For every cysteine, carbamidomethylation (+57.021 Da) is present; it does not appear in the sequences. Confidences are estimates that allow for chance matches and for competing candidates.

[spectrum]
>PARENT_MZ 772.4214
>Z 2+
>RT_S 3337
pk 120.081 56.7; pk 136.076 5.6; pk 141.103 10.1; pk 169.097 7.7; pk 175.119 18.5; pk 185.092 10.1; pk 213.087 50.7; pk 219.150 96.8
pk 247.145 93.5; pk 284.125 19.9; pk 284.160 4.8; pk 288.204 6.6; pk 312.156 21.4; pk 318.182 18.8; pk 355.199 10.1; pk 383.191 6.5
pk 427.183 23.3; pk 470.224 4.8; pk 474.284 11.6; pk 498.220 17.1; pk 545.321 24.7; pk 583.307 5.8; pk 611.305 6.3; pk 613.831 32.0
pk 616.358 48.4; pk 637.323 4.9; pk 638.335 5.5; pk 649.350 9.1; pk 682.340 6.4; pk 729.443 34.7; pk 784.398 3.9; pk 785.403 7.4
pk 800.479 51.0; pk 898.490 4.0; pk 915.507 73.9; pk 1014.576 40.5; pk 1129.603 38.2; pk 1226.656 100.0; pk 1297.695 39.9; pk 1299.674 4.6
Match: FVAPDVDALAAWLR
Conf.: 99%
Close rivals: -
Matched intensity: 93%; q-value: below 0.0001; Precursor neutral mass: 1542.828 Da
Fragment annotation:
| m/z | ion |
|---|---|
| 1226.66 | y(11) |
| 219.15 | a(2) |
| 247.15 | b(2) |
| 915.51 | y(8) |
| 120.08 | immonium F |
| 800.48 | y(7) |
| 213.09 | int(PD) |
| 616.36 | y(5) |
| 1014.58 | y(9) |
| 1297.70 | y(12) |
| 1129.60 | y(10) |
| 729.44 | y(6) |
| 613.83 | y(11)++ |
| 545.32 | y(4) |
| 427.18 | int(PDVD) |
| 312.16 | int(PDV) |
| 284.13 | int(APD) |
| 318.18 | b(3) |
| 175.12 | y(1) |
| 498.22 | int(PDVDA) |
| 474.28 | y(3) |
| 185.09 | int(PD-CO) |
| 141.10 | int(AP-CO) |
| 649.35 | y(12)++ |
| 169.10 | int(AP) |
| 288.20 | y(2) |
| 383.19 | int(VAPD) |
| 611.31 | int(PDVDAL) |

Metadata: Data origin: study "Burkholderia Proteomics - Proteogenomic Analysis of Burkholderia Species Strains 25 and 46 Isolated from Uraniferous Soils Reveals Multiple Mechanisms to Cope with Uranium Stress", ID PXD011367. Source species: Burkholderia sp. H5.7(2011). Two Burkholderia strains isolated from uranium-contaminated soil were grown in microcosms with or without uranyl nitrate to study how they cope with uranium stress. Cell proteomes from treated and untreated cultures at day 1, the time of maximum uranium depletion, were compared by label-free shotgun proteomics alongside genome sequencing. Sample details: strain: SRS-46; genome: SAMN08567954; material: cells; treatment: uranyl nitrate; dose: 1000 µM uranium; time: 1 day; medium: 4 M medium with 0.04% yeast extract. The proteins had been digested by trypsin. Instrument = Q Exactive.